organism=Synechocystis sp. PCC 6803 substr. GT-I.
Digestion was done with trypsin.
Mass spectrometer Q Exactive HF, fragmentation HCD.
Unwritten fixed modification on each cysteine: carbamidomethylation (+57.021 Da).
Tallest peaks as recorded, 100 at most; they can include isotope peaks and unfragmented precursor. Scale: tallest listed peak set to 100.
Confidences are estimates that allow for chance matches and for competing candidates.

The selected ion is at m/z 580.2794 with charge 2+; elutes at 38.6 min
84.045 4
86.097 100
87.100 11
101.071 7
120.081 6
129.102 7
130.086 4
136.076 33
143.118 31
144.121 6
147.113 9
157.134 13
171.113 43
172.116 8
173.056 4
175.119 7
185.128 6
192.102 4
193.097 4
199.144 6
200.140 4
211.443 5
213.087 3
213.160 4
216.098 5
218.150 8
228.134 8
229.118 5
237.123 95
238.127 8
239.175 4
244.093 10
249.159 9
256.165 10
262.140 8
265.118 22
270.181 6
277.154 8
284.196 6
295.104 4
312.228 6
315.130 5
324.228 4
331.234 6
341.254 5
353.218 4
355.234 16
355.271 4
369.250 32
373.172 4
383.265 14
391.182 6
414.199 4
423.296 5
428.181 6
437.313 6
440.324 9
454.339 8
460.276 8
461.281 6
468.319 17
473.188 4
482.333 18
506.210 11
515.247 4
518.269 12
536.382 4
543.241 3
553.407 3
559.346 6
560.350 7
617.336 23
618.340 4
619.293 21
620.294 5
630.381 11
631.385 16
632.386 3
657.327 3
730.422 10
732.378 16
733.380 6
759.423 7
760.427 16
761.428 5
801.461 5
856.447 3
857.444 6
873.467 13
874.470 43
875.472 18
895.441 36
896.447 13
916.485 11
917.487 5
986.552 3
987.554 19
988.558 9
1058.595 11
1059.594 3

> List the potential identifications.
* TYYILDEDK [0.99]

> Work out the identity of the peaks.
84.045 [imm. E-H2O], 86.097 [imm. L/I], 87.100 [imm. L/I isotope], 129.102 [y1-H2O], 130.086 [y1-NH3], 136.076 [imm. Y], 147.113 [y1], 237.123 [a2], 238.127 [a2 isotope], 262.140 [y2], 265.118 [b2], 373.172 [y3-H2O], 391.182 [y3], 428.181 [b3], 473.188 [internal LDED], 506.210 [y4], 619.293 [y5], 620.294 [y5 isotope], 732.378 [y6], 733.380 [y6 isotope], 895.441 [y7], 896.447 [y7 isotope]
Likely interfering peptide: VAINEAVELAK/2 at m/z 578.83, with 171.113 [b2], 218.150 [y2], 284.196 [b3], 331.234 [y3], 460.276 [y4], 559.346 [y5], 630.381 [y6], 759.423 [y7], 873.467 [y8], 986.552 [y9]